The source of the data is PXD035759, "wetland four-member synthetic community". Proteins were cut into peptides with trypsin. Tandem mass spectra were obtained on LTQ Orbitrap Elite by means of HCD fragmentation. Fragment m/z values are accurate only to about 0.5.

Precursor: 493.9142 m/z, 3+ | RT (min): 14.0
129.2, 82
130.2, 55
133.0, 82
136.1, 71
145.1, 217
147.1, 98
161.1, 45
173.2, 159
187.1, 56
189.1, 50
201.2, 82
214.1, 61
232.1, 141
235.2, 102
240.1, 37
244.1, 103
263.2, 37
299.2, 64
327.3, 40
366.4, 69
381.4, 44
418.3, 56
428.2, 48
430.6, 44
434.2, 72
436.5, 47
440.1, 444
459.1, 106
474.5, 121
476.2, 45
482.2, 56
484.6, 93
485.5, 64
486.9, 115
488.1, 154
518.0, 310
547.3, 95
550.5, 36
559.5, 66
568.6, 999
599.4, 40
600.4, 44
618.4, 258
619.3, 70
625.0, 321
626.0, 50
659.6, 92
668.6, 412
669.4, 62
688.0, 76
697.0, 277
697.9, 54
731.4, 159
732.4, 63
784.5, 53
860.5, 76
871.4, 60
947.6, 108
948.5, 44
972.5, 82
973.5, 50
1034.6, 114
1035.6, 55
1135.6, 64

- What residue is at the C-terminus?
  K (lysine).

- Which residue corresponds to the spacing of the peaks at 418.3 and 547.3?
  Between the peaks lies a gap of 129.0, matching glutamate (E), for which the residue mass is 129.0.

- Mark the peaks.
  147.1 → y1
418.3 → y3
547.3 → y4
618.4 → y5
731.4 → y6
860.5 → y7
947.6 → y8
474.5 → y8++
1034.6 → y9
518.0 → y9++
1135.6 → y10
568.6 → y10++
625.0 → y11++
668.6 → y12++
697.0 → y13++
145.1 → b2
232.1 → b3
173.2 → b4++
129.2 → y1-H2O
244.1 → y2-H2O
600.4 → y5-H2O
659.6 → y12-H2O++
440.1 → y12-H2O+++
214.1 → b3-H2O
327.3 → b4-H2O
428.2 → b5-H2O
488.1 → p-H2O+++
619.3 → y5 iso1
732.4 → y6 iso1
948.5 → y8 iso1
1035.6 → y9 iso1

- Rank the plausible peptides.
  SGSLTSSELAERDK, 0.99

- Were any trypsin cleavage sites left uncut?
  1, after R12.

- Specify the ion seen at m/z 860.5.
  The peak at m/z 860.5 is assigned to y7, which represents the last 7 residues (ELAERDK), charge 1+.

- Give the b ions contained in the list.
  b2, b3 and b4.